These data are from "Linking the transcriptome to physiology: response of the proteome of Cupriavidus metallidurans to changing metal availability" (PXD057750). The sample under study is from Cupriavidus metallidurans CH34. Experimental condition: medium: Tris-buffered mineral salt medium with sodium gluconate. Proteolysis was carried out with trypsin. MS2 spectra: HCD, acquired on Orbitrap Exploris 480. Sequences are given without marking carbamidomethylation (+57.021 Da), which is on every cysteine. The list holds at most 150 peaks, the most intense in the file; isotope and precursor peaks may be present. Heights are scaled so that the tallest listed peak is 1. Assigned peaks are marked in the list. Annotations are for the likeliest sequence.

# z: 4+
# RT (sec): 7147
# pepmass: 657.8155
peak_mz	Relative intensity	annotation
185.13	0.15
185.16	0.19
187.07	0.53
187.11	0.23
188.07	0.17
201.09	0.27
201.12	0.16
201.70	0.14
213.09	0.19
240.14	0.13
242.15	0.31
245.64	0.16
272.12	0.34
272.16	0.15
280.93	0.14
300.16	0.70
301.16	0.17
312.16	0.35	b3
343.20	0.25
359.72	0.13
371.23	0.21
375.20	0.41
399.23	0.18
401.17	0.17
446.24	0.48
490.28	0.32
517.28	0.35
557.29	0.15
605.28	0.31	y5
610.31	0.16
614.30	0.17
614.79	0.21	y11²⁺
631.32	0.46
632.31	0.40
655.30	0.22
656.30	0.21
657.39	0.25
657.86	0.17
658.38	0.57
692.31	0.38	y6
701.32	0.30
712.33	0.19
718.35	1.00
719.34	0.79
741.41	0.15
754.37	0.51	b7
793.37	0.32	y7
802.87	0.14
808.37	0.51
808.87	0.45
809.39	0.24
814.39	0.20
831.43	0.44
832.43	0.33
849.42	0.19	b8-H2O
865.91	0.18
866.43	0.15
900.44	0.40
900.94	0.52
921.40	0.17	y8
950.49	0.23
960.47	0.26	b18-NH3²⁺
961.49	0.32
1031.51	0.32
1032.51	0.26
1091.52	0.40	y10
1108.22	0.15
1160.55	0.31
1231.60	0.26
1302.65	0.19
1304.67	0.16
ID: VPDVLDDLASVEM[Oxidation]HGIQTSGNCVR
Posterior probability: 90%
Formula: C108H178N32O40S2
Monoisotopic mass: 2627.2320 Da
Mass error: +0.4 ppm
Matched intensity: 15%
Backbone bonds with an ion: 8 of 23
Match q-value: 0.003
Observed mass: 2627.233 Da
Order not fixed by the main ion series: V1-D3, V4-D7, L8-M13, G15-I16, G20-R24
Probable co-eluting peptide: GELVSAIAAEAELSNAAAER/3 at m/z 658.00, with b2 187.07; b3 300.16; y3 375.20; y4 446.24; y5 517.28; y6 631.32; y7 718.35; b8 741.41; y8 831.43; y10 1031.51; y11 1160.55; y12 1231.60